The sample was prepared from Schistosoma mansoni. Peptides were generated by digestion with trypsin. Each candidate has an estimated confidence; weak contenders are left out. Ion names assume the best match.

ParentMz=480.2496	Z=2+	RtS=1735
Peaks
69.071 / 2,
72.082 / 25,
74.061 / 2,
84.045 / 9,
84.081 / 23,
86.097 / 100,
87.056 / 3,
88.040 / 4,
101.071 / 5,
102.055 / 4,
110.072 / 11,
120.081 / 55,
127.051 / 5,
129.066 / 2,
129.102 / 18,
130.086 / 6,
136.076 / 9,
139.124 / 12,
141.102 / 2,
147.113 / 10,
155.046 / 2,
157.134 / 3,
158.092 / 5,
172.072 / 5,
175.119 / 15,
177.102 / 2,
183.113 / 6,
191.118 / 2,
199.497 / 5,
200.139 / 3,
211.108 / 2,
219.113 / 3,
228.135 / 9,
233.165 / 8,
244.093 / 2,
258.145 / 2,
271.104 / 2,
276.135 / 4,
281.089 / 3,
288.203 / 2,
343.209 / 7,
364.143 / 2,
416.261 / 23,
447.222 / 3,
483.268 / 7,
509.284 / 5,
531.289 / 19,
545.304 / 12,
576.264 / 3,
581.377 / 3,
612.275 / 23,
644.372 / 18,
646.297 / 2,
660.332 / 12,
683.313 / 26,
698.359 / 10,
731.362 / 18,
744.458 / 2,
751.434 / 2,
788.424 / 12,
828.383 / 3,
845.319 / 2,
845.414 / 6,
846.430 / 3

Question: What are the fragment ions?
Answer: 175.119 [y1] | 288.203 [y2] | 416.261 [y3] | 531.289 [y4] | 644.372 [y5] | 788.424 [y7] | 172.072 [b2] | 158.092 [y1-NH3] | 155.046 [b2-NH3] | 258.145 [internal GSL] | 84.045 [imm Q-NH3] | 86.097 [imm L/I] | 87.056 [imm N] | 88.040 [imm D] | 101.071 [imm Q]

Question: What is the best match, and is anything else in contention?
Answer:
1. GNGSLDQLR [confident, 99%]

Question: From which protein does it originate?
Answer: Vesicle-associated membrane protein 7 (IMP25, Q26586), residues 123 to 131.

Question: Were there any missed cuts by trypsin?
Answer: It has none.

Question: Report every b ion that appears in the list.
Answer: b2.